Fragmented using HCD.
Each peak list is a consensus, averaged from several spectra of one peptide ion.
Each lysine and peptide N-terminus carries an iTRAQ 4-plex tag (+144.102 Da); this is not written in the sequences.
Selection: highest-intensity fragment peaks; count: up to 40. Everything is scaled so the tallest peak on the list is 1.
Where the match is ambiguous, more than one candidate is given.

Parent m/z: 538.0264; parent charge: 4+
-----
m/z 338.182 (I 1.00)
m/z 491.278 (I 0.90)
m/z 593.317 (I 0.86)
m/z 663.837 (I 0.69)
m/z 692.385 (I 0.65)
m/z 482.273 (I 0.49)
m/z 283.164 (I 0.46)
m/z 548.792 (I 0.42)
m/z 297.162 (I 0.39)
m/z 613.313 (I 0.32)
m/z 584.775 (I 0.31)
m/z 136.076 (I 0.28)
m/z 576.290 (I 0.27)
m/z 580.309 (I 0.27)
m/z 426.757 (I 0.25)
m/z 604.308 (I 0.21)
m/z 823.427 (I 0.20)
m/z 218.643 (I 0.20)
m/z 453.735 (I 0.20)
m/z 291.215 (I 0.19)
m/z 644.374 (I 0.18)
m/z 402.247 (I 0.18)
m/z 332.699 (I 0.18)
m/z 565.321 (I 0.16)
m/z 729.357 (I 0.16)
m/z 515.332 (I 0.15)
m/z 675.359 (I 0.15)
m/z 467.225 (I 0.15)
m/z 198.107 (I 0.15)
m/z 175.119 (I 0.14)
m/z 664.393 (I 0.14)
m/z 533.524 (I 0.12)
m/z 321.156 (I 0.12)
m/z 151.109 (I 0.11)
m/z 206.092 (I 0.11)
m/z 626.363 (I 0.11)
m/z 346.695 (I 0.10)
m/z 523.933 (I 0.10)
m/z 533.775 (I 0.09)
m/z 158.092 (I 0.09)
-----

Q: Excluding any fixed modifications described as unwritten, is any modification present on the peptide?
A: Nope.

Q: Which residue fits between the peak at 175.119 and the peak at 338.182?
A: Peak-to-peak difference 163.063; matches tyrosine (Y), residue mass 163.063.

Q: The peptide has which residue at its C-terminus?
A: Arginine (R)

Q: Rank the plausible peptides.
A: RYEVMTEDEKIEYR
Confidence in the match: 99%

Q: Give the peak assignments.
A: 338.182 y2, 491.278 y6++, 593.317 b3, 663.837 y9++, 692.385 b4, 482.273 y6-H2O++, 548.792 y7++, 297.162 b3++, 613.313 y8++, 584.775 b8++, 136.076 imm. Y, 576.290 b3-NH3, 580.309 y4, 426.757 y5++, 604.308 y8-H2O++, 823.427 b5, 453.735 b6-H2O++, 644.374 int(EKIE), 402.247 int(EK), 565.321 a3, 729.357 y10++, 515.332 int(EKI), 675.359 b4-NH3, 467.225 y3, 175.119 y1, 664.393 a4, 533.524 prec-H2O++++, 321.156 y2-NH3, 151.109 b1++, 346.695 b4++, 523.933 b10+++, 533.775 prec-NH3++++, 158.092 y1-NH3

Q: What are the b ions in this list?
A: b1, b3, b4, b5, b8 and b10.